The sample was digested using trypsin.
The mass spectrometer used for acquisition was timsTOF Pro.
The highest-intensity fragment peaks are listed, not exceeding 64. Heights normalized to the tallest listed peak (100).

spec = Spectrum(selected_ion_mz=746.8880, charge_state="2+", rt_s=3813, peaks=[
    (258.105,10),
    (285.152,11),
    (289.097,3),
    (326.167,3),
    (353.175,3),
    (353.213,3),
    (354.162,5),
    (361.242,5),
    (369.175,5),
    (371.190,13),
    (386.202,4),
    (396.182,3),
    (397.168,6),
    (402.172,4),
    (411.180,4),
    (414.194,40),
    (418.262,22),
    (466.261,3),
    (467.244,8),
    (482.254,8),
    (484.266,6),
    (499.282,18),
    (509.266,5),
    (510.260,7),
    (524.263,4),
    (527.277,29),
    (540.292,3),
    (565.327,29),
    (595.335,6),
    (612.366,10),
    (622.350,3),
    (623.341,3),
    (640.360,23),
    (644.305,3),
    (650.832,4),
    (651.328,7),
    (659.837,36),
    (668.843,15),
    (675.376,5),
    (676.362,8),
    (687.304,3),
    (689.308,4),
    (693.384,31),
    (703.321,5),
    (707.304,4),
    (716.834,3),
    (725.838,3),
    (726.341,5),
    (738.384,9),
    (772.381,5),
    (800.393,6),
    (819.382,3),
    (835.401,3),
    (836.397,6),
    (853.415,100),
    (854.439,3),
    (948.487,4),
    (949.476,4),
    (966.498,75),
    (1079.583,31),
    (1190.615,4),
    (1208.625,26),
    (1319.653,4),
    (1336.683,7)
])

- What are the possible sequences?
  GVQELLC[Carbamidomethyl]QFGTLK
Reliability: 99%

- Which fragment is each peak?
  258.105 = int QE; 285.152 = b3; 361.242 = y3; 371.190 = int QEL; 386.202 = a4; 396.182 = b4-H2O; 397.168 = b4-NH3; 414.194 = b4; 418.262 = y4; 499.282 = a5; 509.266 = b5-H2O; 527.277 = b5; 540.292 = y9++; 565.327 = y5; 612.366 = a6; 622.350 = b6-H2O; 623.341 = b6-NH3; 640.360 = b6; 659.837 = y11-H2O++; 668.843 = y11++; 675.376 = y6-H2O; 676.362 = y6-NH3; 693.384 = y6; 738.384 = prec-NH3++; 800.393 = b7; 835.401 = y7-H2O; 836.397 = y7-NH3; 853.415 = y7; 948.487 = y8-H2O; 949.476 = y8-NH3; 966.498 = y8; 1079.583 = y9; 1190.615 = y10-H2O; 1208.625 = y10; 1319.653 = y11-NH3; 1336.683 = y11

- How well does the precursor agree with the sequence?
  theoretical_mz=746.8951; error=-9.4 ppm.